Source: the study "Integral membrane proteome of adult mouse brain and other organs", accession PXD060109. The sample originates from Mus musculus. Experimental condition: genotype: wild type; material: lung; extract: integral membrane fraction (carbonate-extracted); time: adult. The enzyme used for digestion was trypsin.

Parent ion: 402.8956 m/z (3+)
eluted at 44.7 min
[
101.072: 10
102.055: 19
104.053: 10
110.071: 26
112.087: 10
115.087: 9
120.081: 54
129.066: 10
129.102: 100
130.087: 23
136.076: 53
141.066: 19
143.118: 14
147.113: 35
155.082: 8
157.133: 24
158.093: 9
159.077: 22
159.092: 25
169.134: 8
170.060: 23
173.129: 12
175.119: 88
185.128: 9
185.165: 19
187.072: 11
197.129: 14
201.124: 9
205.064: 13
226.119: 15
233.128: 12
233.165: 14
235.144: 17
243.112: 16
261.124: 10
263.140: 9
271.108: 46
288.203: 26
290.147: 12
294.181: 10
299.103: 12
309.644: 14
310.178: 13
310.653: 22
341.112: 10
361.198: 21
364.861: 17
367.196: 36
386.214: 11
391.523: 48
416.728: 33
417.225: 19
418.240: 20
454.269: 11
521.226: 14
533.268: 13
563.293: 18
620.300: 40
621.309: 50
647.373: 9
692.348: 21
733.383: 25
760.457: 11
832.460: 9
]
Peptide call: GEIFLDEKKK (fairly high)
Modified residues: none
Formula: C55H91N13O17
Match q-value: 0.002
From protein: Peroxiredoxin-like 2A (Prxl2a, Q9CYH2)
Protein positions: 119-128
Protein's organism: Mus musculus
Peaks accounted for: immonium E at 102.06, immonium F at 120.08, y1-H2O at 129.10, y1-NH3 at 130.09, y1 at 147.11, a2 at 159.08, b2 at 187.07, y7²⁺ at 454.27, y5 at 647.37, y6 at 760.46
Likely co-fragmented peptide: NPYVLSDKDR [z=3] - y1 at 175.12, y2 at 290.15, y3 at 418.24, y4 at 533.27, y5 at 620.30, y6 at 733.38